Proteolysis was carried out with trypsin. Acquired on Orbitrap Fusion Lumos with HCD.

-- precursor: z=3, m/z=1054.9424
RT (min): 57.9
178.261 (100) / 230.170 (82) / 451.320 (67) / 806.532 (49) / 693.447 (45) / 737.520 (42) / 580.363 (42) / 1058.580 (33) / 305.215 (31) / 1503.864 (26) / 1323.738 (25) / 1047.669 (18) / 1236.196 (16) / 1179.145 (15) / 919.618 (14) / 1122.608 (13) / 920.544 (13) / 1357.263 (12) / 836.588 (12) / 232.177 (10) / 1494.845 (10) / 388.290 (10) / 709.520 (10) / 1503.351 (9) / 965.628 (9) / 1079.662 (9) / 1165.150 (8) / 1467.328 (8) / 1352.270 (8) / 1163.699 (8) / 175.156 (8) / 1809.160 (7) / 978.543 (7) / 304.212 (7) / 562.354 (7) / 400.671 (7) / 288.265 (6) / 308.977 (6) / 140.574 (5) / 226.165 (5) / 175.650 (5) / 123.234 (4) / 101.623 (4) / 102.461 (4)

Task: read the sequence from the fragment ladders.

For precursor m/z 1054.9424 and charge 3+: neutral mass 3161.805 Da.

From a start of water plus a proton (19.018), the y ions read from the C-terminal end:
y1 451.320: +432.302 = K(+304.21)
y2 580.363: +129.043 = E
y3 693.447: +113.084 = L/I
y4 806.532: +113.085 = L/I
y5 919.618: +113.086 = L/I
y6 1047.669: +128.051 = Q
From the last y ion to the intact peptide (MH+): 2115.14 = a stretch that the mass alone does not identify

Take a proton (1.007) as the start and read the b series from the N-terminus:
b1 737.520: +736.513 = K(+304.21) with the terminal +304.21
b2 836.588: +99.068 = V
b3 965.628: +129.040 = E
b4 1079.662: +114.034 = N
b6 1323.738: +244.076 = possibly D + E, or M(+15.99) + P (order not shown)

Given the precursor mass, the b ion at 1323.738 and the y ion at 1047.669 break bonds that are 792.41 apart: a stretch that the mass alone does not identify

That gives [TMTpro]-K[TMTpro]VEN[gap 244.076][gap 792.41]QLLLEK[TMTpro]; these steps do not settle the rest. L stands for leucine or isoleucine, which have the same mass.

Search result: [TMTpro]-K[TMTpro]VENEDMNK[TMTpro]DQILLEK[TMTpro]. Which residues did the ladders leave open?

- ED: calculated 244.070, observed 244.076
- MNK[TMTpro]D: calculated 792.412, observed 792.41
Its calculated mass is 3161.811 Da, and the precursor gives 3161.805.

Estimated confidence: firm, 99%
Matched peaks: 451.320 is y1+, 806.532 is y4+, 693.447 is y3+, 737.520 is b1+, 580.363 is y2+, 1058.580 is b10++, 305.215 is intact tag, 1323.738 is b6+, 1047.669 is y6+, 1179.145 is b12++, 919.618 is y5+, 1122.608 is b11++, 920.544 is y10++, 836.588 is b2+, 709.520 is a1+, 965.628 is b3+, 1079.662 is b4+, 562.354 is y2-H2O+, 226.165 is y1++